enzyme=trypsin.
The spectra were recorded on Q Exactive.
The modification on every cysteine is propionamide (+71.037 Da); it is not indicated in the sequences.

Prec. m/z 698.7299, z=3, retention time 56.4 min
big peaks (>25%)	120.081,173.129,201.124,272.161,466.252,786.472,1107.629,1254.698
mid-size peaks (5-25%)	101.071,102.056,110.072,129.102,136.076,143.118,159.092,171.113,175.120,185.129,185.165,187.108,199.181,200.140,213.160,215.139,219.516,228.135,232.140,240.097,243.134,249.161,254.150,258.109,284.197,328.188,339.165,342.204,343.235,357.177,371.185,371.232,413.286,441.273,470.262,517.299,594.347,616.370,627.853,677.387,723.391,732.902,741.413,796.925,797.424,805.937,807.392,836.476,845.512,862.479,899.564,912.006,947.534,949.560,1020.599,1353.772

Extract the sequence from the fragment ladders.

The precursor m/z of 698.7299 at charge 3+ translates to a neutral mass of 2093.168 Da.

y ladder, starting at 19.018 for water plus a proton, read from the C-terminus:
y1 175.120: +156.102 = R
y2 232.140: +57.020 = G
y4 466.252: +234.112 = a gap (could be A + Y, or F + S, or H + P, in either order)
y5 594.347: +128.095 = K
y6 723.391: +129.044 = E
y7 836.476: +113.085 = L/I
y8 949.560: +113.084 = L/I
y9 1020.599: +71.039 = A
y10 1107.629: +87.030 = S
y11 1254.698: +147.069 = F
y12 1353.772: +99.074 = V
From the final y ion to the whole peptide (MH+): 740.40 = a gap, not read here

b series from the N-terminal end, starting value H+ (1.007):
b2 201.124: +200.117 = a gap (could be L/I + S, or T + V, in either order)
b3 272.161: +71.037 = A
b4 371.232: +99.071 = V
b ion 741.413: +370.181 = a gap, not read here

What the steps support is <gap 200.117>AV<gap 370.181>VFSALLEK<gap 234.112>GR; they leave the rest open. L stands for leucine or isoleucine, which have the same mass.

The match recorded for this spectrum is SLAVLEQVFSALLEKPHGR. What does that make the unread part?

200.117: SL, 200.116 by calculation
370.181: LEQ, 370.185 by calculation
234.112: PH, 234.112 by calculation
Peptide mass: 2093.163 Da (calculated).

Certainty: 0.99
Assigned peaks: a2 173.129, b2 201.124, b3 272.161, y4 466.252, y11 1254.698, immonium F 120.081, y10 1107.629, y5 594.347, y7 836.476, y15²⁺ 862.479, AV-CO internal 143.118, y14²⁺ 805.937, y6 723.391, y8 949.560, b7 741.413, VL-CO internal 185.165, y9 1020.599, AV internal 171.113, EQ internal 258.109, y11²⁺ 627.853, y1 175.120, VL internal 213.160, QV internal 228.135, a4 343.235, y12²⁺ 677.387, QV-CO internal 200.140, y12 1353.772, y17²⁺ 947.534, b4 371.232, immonium H 110.072, VLEQ internal 470.262, LE internal 243.134, EQ-H2O internal 240.097, VLE internal 342.204, y14-NH3²⁺ 797.424, immonium Q 101.071, y16²⁺ 912.006, LE-CO internal 215.139, LA internal 185.129, y14-H2O²⁺ 796.925, EQV internal 357.177, immonium E 102.056, y13-NH3²⁺ 732.902, y2 232.140, EQV-H2O internal 339.165, LAV internal 284.197, b3-H2O 254.150